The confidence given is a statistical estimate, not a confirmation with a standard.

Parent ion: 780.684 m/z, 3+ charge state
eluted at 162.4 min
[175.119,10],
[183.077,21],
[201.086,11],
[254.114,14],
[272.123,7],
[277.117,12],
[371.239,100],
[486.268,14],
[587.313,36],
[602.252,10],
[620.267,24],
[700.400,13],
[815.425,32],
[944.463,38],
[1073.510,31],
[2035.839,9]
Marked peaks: 175.119 -> y1, 183.077 -> b2-H2O, 201.086 -> b2, 254.114 -> b3-H2O, 272.123 -> b3, 277.117 -> internal FE, 371.239 -> y3, 486.268 -> y4, 587.313 -> y5, 602.252 -> b6-H2O, 620.267 -> b6, 700.400 -> y6, 815.425 -> y7, 944.463 -> y8, 1073.510 -> y9
Rank 1: (ac)-ASAFNSWFENAEEDLTDPVR
How sure: 0.90
Mods: acetylation on the N-terminus
Protein match: Spectrin alpha chain, non-erythrocytic 1 (Sptan1, P16546)
Position in protein: 2100-2119
Protein's organism: Mus musculus
Neutral mass: 2339.030 Da

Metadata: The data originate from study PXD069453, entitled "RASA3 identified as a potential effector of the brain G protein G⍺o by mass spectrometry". Taxon: Mus musculus. Proteins were proteolysed with trypsin. Run on Q Exactive Plus.